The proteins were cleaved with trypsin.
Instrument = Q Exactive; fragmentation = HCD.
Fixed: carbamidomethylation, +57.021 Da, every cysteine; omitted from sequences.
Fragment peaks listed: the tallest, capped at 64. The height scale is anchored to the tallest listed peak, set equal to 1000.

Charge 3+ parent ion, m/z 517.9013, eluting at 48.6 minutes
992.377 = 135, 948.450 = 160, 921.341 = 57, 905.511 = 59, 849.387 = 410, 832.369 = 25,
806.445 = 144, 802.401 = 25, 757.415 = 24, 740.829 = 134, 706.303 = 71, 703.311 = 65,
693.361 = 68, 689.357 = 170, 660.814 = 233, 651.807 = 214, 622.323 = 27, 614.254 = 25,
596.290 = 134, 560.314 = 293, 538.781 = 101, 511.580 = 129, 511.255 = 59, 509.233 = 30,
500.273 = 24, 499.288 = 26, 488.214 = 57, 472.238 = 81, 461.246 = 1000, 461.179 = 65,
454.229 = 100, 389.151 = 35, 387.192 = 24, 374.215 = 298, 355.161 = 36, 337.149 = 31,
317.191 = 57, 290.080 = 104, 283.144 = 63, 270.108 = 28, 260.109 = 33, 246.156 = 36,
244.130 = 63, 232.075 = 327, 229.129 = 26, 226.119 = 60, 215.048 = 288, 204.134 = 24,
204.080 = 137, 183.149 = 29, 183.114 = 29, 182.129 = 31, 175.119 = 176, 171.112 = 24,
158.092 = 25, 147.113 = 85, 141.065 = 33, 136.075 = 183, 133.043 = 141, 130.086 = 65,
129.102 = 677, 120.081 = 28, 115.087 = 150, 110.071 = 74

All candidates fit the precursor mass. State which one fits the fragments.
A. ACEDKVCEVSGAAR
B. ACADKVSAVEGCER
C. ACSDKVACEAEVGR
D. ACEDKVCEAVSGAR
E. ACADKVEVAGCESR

Answer: A
Matched b and y ions: 16 for A, 4 for B, 4 for C, 13 for D and 4 for E.

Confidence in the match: very high, 99%
Matched peaks:
y5+	461.246
y8+	849.387
b2+	232.075
y4+	374.215
y6+	560.314
y12++	660.814
y12-H2O++	651.807
y1+	175.119
y7+	689.357
y9+	948.450
immonium C(cam)	133.043
a2+	204.080
b8+	992.377
y13++	740.829
y11++	596.290
int(CE)	290.080
y10++	538.781
int(EDKV)	472.238
b6+	703.311
int(DK)	244.130
int(VCEV)	488.214
y3+	317.191
y2+	246.156
int(VCE)	389.151
y2-NH3+	229.129
y1-NH3+	158.092